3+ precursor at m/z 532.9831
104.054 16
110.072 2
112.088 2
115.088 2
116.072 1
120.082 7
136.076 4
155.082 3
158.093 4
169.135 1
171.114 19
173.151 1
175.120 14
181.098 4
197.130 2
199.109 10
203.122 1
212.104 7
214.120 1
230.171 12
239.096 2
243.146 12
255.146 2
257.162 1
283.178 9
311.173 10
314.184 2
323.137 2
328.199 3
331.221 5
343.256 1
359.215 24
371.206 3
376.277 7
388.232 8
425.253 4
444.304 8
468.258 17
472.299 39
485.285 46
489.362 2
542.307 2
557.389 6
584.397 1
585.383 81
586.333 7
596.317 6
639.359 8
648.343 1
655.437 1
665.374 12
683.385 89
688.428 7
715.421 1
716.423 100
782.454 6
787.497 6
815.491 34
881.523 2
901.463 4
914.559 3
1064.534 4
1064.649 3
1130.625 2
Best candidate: [TMT6plex]-EIIMVVPTPGGVR - 99%
Elemental formula: C69[13C]4H126N17[15N]O19S | Calculated monoisotopic mass: 1595.9272 Da | Explained intensity: 88% | Cleavages seen: 10 of 12 | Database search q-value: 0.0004 | Protein: Histidinol dehydrogenase (hisD, Q0K687) | Taxon: Cupriavidus necator | Measured neutral mass: 1595.927 Da | Stretches of unproven order: G10-V12
Assignments: 104.054 = imm. M, 112.088 = imm. R-NH3, 155.082 = PG internal, 158.093 = y1-NH3, 169.135 = VP-CO internal, 171.114 = PT-CO internal, 175.120 = y1, 181.098 = PT-H2O internal, 197.130 = VP internal, 199.109 = PT internal, 212.104 = PGG internal, 214.120 = GGV internal, 230.171 = intact tag, 243.146 = y5++, 257.162 = y2-NH3, 311.173 = PGGV internal, 314.184 = y3-NH3, 331.221 = a1, 359.215 = b1, 371.206 = y4-NH3, 388.232 = y4, 444.304 = a2, 468.258 = y5-NH3, 472.299 = b2, 485.285 = y5, 557.389 = a3, 585.383 = b3, 586.333 = y6, 665.374 = y7-H2O, 683.385 = y7, 688.428 = a4, 716.423 = b4, 782.454 = y8, 787.497 = a5, 815.491 = b5, 881.523 = y9, 914.559 = b6

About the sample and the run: Biological source: Cupriavidus necator H16. Conditions of this sample: strain: H16; material: cells. The peptides come from proteins digested with trypsin. The data come from Q Exactive. The peak lists were processed by MaxQuant, which moves fragments of known charge to their 1+ m/z.